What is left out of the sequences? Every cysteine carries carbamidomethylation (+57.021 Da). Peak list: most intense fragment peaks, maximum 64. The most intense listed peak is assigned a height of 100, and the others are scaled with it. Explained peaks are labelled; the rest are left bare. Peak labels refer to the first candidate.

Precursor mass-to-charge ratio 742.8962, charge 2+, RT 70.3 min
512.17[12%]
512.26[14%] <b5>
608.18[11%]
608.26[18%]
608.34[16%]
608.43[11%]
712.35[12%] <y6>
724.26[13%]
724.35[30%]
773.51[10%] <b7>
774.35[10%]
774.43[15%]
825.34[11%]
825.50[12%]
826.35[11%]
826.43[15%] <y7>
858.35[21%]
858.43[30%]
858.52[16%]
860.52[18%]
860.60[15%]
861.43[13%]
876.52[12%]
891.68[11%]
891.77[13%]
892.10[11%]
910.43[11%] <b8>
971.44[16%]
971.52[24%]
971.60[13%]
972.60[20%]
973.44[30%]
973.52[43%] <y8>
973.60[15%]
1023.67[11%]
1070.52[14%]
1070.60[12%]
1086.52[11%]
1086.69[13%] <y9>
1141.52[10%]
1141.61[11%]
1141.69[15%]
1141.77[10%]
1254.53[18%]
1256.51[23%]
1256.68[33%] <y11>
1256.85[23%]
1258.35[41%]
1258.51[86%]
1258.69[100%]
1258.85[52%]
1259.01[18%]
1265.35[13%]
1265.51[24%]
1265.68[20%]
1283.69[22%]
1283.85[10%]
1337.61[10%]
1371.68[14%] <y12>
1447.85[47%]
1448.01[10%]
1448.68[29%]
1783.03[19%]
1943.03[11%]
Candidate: IDVAIFNHSINNK (very likely)
PTMs: none
Elemental formula: C66H105N19O20
Calculated mass: 1483.7783 Da
Precursor mass error: -0.3 ppm
Bond coverage: 7 of 12
Source protein: Phenylalanine--tRNA ligase beta subunit (pheT, Q6MT18)
Position in protein: 556-568
Neutral mass: 1483.778 Da
Residues whose order the peaks leave open: V3-A4, S9-K13

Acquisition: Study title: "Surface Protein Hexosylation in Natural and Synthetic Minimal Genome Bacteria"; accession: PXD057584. Species in the dataset: Mycoplasmoides genitalium G37 and Mycoplasma mycoides subsp. capri str. GM12. Experimental condition: strain: JCVI-Syn3A; material: membrane-enriched cell fraction; genotype: synthetic minimal genome; medium: SP4 medium with 3 mg/mL maltose; time: stationary phase; extract: trypsin/Lys-C digest, C18 cleanup. Cleaved with trypsin. The measurements were made on LTQ Orbitrap Velos Pro. Expect fragment mass errors of up to 0.5 m/z.